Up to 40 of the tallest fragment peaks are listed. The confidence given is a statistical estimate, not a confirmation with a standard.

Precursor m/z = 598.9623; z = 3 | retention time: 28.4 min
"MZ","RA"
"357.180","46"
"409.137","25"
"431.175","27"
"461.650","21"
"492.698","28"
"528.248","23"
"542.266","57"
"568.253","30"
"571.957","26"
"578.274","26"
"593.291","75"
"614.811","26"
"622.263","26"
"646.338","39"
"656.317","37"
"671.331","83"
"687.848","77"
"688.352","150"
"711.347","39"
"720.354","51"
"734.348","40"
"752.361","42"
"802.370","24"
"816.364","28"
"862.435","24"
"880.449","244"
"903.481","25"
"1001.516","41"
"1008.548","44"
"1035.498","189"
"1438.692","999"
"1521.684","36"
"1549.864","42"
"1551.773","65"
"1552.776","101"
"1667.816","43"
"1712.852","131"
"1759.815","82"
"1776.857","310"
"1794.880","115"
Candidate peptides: {"QDLPDAM[Oxidation]KPHEIQEK": "90%"}
Theoretical neutral mass: 1793.8618 Da | Precursor mass error: +1.8 ppm | Backbone bonds with an ion: 6 of 14 | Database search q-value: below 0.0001 | Protein: ADP-ribosylation factor 6 (ARF6, P62330) | Taxon: Homo sapiens | Measured neutral mass: 1793.865 Da | Order not fixed by the main ion series: Q1-D2, D5-M7, P9-H10, E11-K15
Peak identities:
- 1438.692: y12
- 880.449: y7
- 1552.776: y13 iso1
- 671.331: y11++
- 593.291: prec-NH3+++
- 1551.773: y13
- 357.180: b3
- 1008.548: y8
- 734.348: int. PHEIQE
- 646.338: y5
- 711.347: y12-NH3++
- 816.364: b14-NH3++
- 862.435: y7-H2O

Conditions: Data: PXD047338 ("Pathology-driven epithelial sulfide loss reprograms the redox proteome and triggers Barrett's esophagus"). Organism: Homo sapiens. Conditions of this sample: material: esophageal biopsy. Enzyme: trypsin. Analysis was carried out on timsTOF Pro 2.